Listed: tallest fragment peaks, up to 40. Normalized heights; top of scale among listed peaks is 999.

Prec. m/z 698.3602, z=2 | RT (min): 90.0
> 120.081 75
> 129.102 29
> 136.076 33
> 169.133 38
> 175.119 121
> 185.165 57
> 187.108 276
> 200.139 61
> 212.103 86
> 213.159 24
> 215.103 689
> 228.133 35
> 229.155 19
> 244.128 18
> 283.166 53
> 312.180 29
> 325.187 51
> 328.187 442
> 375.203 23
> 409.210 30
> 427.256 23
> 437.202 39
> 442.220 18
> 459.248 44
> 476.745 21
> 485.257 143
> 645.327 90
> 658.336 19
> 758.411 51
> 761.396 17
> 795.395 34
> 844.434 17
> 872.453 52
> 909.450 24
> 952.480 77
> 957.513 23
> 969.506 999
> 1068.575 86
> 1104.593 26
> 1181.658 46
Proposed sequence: NLFLM[Oxidation]EAVWTR, 90%
Intensity explained: 9%
Residues whose order the peaks leave open: N1-L2, L4-M5, E6-T10
What each peak is: y1+ +R at 175.119 | y6+ at 761.396 | b2+ +NL at 228.133 | b3+ +F at 375.203 | y7-CH4SO+ at 844.434 | y8-CH4SO+ at 957.513 | a2+ at 200.139 | imm F at 120.081

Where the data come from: Origin (species): Sporothrix sp. Peptides were generated by digestion with trypsin. Instrument used: Orbitrap Exploris 480. Fragmentation used: HCD.